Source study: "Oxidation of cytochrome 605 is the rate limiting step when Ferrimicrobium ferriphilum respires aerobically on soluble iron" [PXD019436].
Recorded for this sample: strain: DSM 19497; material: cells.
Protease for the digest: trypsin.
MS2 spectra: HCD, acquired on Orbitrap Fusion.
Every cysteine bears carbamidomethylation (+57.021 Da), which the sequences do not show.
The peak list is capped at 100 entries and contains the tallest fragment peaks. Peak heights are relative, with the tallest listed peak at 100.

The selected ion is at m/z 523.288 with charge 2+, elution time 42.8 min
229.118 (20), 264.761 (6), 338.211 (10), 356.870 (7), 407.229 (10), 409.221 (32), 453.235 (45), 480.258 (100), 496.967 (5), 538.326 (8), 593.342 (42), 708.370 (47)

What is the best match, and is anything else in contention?
(pyro)-QLLDIAAYR
Match confidence: secure
Could also be: none

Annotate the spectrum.
409.221	y3
480.258	y4
593.342	y5
708.370	y6
338.211	b3
453.235	b4
229.118	int(LD)

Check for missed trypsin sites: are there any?
Missed cleavages: none.

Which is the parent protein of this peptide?
Glycine cleavage system H protein (gcvH1, A0A0D8FYA8), residues 125 to 133.

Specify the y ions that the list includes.
y3, y4, y5 and y6.

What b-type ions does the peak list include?
b3 and b4.